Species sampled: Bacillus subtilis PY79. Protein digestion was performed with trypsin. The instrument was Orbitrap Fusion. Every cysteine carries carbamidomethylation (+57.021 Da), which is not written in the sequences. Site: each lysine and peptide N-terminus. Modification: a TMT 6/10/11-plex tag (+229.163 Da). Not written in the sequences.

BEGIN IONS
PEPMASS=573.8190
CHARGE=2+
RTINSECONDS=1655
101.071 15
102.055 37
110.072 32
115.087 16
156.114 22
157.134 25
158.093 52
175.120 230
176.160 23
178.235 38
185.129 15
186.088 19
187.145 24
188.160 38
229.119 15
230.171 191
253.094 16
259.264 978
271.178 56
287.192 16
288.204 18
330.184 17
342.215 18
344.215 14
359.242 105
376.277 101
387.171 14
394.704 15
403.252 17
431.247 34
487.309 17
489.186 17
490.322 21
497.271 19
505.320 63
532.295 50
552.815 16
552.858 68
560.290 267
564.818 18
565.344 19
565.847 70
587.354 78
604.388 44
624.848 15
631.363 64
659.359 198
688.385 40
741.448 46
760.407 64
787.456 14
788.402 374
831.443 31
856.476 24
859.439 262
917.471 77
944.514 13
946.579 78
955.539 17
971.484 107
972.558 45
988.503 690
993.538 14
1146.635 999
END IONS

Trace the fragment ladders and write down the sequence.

Precursor record: m/z 573.8190 | charge 2+ | neutral mass 1145.623 Da.

y series read C-terminus first; origin at water plus a proton (19.018):
y1 175.120: +156.102 = R
y2 288.204: +113.084 = L/I
y3 359.242: +71.038 = A
y5 587.354: +228.112 = possibly D + L/I, or E + V, or M + P
Last y -> MH+ (whole peptide): 559.28 = an open gap

b series (read from the N-terminus; start 1.007, a proton):
b1 287.192: +286.185 = G with the terminal +229.16
b2 344.215: +57.023 = G
b3 431.247: +87.032 = S
b4 560.290: +129.043 = E
b5 659.359: +99.069 = V
b6 788.402: +129.043 = E
b7 859.439: +71.037 = A
From the last b ion up to MH+ less water: 269.18 = possibly L/I + R

Matched peptide: GGSEVEALR. Calculated mass: 1145.624 Da. Telling L from I takes more than these masses.

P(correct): 99%
Fragment matches: 175.120 is y1, 288.204 is y2, 359.242 is y3, 587.354 is y5, 287.192 is b1, 344.215 is b2, 431.247 is b3, 560.290 is b4, 659.359 is b5, 788.402 is b6, 859.439 is b7, 158.093 is y1-NH3, 271.178 is y2-NH3, 342.215 is y3-NH3, 403.252 is a3, 532.295 is a4, 631.363 is a5, 760.407 is a6, 831.443 is a7, 564.818 is prec-H2O++, 1146.635 is prec, 102.055 is Imm-E, 230.171 is cleaved tag